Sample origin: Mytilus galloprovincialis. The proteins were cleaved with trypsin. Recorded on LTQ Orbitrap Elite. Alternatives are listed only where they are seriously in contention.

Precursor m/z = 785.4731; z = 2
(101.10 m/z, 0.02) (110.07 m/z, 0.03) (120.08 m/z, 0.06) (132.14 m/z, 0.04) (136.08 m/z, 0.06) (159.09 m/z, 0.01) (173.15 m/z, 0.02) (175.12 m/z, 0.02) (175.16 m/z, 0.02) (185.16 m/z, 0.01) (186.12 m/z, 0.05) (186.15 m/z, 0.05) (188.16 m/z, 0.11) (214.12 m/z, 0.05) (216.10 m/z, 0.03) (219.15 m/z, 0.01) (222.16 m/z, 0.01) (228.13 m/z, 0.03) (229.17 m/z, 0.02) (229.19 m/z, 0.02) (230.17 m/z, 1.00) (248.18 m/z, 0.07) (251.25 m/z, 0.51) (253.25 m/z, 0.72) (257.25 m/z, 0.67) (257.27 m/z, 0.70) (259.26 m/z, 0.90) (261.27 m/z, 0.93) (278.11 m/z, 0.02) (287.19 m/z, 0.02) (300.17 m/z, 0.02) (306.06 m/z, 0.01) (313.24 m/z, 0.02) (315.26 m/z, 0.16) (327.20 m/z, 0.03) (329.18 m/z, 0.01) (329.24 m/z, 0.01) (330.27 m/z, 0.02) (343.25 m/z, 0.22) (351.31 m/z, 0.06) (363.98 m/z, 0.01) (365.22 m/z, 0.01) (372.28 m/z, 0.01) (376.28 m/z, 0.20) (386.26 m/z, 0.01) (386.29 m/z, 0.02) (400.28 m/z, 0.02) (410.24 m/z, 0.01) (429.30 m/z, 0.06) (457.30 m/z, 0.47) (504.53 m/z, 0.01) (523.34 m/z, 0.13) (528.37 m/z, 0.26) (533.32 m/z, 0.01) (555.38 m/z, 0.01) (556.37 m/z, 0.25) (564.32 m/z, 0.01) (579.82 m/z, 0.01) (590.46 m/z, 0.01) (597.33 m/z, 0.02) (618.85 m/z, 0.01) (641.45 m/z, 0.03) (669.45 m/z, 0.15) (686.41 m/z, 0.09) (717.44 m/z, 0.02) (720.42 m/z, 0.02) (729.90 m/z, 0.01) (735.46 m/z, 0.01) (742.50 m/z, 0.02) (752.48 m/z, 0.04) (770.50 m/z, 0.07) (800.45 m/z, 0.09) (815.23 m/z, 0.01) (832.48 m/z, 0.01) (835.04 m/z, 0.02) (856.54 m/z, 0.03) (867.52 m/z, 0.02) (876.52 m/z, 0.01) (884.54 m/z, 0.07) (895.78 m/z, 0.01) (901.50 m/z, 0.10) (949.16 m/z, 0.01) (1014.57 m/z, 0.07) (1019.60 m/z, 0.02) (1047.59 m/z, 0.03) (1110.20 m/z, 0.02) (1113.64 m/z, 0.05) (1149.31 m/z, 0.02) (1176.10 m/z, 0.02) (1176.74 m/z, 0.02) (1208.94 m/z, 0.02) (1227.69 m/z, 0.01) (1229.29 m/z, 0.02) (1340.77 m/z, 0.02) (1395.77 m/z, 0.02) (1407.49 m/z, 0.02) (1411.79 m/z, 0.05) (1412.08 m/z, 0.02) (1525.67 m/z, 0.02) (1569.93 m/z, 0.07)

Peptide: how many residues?
Residue count: 9.

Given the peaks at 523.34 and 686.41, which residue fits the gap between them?
The step is 163.07; tyrosine (Y) has residue mass 163.06 and matches it.

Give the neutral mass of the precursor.
1568.932 Da. Working: subtract the proton mass 1.00728 from the m/z, then multiply by 2.

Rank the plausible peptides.
(tmt)-LNVLTNYFK(tmt) (confidence 0.99)

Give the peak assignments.
120.08 is imm F; 136.08 is imm Y; 230.17 is whole tag; 315.26 is a1; 327.20 is internal NVL; 329.18 is internal LTN; 343.25 is b1; 376.28 is y1; 429.30 is a2; 457.30 is b2; 523.34 is y2; 528.37 is a3; 556.37 is b3; 641.45 is a4; 669.45 is b4; 686.41 is y3; 742.50 is a5; 752.48 is b5-H2O; 770.50 is b5; 800.45 is y4; 856.54 is a6; 867.52 is b6-NH3; 884.54 is b6; 901.50 is y5; 1227.69 is y8; 1569.93 is parent